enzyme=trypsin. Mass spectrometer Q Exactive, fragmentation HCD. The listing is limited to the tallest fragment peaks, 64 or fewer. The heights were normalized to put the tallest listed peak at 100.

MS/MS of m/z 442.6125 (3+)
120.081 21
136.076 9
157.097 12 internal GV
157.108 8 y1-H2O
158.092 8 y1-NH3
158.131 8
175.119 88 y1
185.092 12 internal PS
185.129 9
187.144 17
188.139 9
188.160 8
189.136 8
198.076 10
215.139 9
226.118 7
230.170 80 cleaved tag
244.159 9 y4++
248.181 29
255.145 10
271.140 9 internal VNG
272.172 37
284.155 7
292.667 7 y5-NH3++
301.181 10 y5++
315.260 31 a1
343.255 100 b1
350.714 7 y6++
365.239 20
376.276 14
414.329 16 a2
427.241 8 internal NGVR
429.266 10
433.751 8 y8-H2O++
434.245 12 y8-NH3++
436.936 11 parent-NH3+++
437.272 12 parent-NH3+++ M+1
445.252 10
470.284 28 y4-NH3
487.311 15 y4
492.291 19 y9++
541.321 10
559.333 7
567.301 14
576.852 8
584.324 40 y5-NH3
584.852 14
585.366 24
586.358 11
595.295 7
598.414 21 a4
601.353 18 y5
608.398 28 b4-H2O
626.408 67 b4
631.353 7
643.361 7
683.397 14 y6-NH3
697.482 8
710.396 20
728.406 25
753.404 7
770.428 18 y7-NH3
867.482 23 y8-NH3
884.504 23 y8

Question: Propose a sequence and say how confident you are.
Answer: [+229.1629]-LVPSVNGVRR, confident, 99%

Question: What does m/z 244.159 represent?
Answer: The identity of the m/z 244.159 peak is y4++: the last 4 residues (GVRR), charge 2+.

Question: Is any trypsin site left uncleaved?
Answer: 1 (after R9).

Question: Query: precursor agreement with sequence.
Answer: +1.1 ppm, based on a calculated m/z of 442.6120.